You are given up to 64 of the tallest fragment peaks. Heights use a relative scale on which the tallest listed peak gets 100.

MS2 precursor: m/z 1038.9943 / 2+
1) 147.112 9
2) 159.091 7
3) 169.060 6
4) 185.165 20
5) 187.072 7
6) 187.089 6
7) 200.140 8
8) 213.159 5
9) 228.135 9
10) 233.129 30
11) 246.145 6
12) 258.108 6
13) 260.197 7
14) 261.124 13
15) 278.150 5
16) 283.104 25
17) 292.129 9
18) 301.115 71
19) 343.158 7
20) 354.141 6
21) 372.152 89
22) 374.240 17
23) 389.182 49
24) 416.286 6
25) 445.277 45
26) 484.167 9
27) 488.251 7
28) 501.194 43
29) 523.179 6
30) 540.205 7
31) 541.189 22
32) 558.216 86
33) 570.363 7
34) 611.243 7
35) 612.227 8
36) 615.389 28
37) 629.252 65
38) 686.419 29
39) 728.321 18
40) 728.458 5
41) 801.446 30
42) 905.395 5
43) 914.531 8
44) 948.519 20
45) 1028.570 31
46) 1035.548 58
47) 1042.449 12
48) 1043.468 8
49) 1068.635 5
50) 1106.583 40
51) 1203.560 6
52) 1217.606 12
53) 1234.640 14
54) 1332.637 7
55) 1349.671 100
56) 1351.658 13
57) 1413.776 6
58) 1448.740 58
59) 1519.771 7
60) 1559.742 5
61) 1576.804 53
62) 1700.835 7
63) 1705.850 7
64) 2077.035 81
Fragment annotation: y1 +K 147.112, y2 +I 260.197, y3 +N 374.240, y4 +A 445.277, y6 +GI 615.389, y7 +A 686.419, y8 +D 801.446, y9 +F 948.519, y10 +S 1035.548, y11 +A 1106.583, y12 +Q 1234.640, y13 +D 1349.671, y14 +V 1448.740, y15 +A 1519.771, y16 +G 1576.804, y17 +E 1705.850, b2 +[+27.9949]-GT 187.072, b3 +N 301.115, b4 +A 372.152, b5 +E 501.194, b6 +G 558.216, b7 +A 629.252, b8 +V 728.321, b11 +DQA 1042.449, y12-NH3 1217.606, y13-NH3 1332.637, b2-H2O 169.060, b3-H2O 283.104, b4-H2O 354.141, b5-NH3 484.167, b6-H2O 540.205, b6-NH3 541.189, b7-H2O 611.243, b7-NH3 612.227, int NI-CO 200.140, int NI 228.135, int AEG 258.108
Leading candidate: [+27.9949]-GTNAEGAVDQASFDAGIANIK [very low, 35%]; GT[+27.9949]NAEGAVDQASFDAGIANIK [very low, 30%]; none of these [very low, 35%]
Positional isomers that this scan does not fully resolve.
Measured neutral mass: 2075.974 Da

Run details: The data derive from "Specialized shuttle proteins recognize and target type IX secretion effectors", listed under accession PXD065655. Sample species: Flavobacterium johnsoniae. Sample conditions: strain: CJ1827 (streptomycin-resistant derivative of ATCC 17061); material: cell lysate; medium: Casitone Yeast Extract (CYE); extract: anti-GFP co-immunoprecipitation after DSSO cross-linking. The protein sample was treated with trypsin for digestion. Instrument: Q Exactive Plus. The peak lists were processed by MaxQuant, which moves fragments of known charge to their 1+ m/z.